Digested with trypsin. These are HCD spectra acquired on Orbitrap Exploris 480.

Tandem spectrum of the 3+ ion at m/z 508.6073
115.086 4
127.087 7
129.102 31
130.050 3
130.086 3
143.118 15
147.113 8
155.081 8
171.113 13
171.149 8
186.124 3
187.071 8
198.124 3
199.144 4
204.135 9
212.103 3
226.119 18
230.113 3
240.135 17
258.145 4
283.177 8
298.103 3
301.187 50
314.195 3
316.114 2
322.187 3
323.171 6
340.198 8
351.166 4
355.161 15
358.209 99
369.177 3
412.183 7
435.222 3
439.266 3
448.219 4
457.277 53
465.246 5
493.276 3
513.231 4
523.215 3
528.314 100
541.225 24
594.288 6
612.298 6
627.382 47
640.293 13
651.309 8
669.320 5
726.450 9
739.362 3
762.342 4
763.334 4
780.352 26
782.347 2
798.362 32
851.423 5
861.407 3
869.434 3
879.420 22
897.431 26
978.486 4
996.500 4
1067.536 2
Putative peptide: EKPQEGEVVAVGPGK
Confidence in the match: confident, 99%
PTMs: none
Calculated monoisotopic mass: 1522.7991 Da
Precursor mass error: +0.6 ppm
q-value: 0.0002
Neutral mass: 1522.800 Da
Matched peaks: internal-GP-CO at 127.087; y1-H2O at 129.102; y1-NH3 at 130.086; internal-VA-CO at 143.118; y1 at 147.113; internal-GP at 155.081; internal-VA at 171.113; internal-VV-CO at 171.149; y2-H2O at 186.124; internal-EG at 187.071; internal-PQ-CO at 198.124; internal-VV at 199.144; y2 at 204.135; internal-GPG at 212.103; internal-PQ at 226.119; b2-H2O at 240.135; b2 at 258.145; y3-H2O at 283.177; internal-EGE-H2O at 298.103; y3 at 301.187; y7²⁺ at 314.195; internal-EGE at 316.114; y4-H2O at 340.198; internal-PQE at 355.161; y4 at 358.209; internal-PQEG at 412.183; y5 at 457.277; b4-H2O at 465.246; y6 at 528.314; internal-PQEGE at 541.225; b5-H2O at 594.288; b5 at 612.298; y7 at 627.382; internal-PQEGEV at 640.293; b6-H2O at 651.309; b6 at 669.320; y8 at 726.450; b7-H2O at 780.352; b7 at 798.362; a8 at 869.434; b8-H2O at 879.420; b8 at 897.431; b9-H2O at 978.486; b9 at 996.500; b10 at 1067.536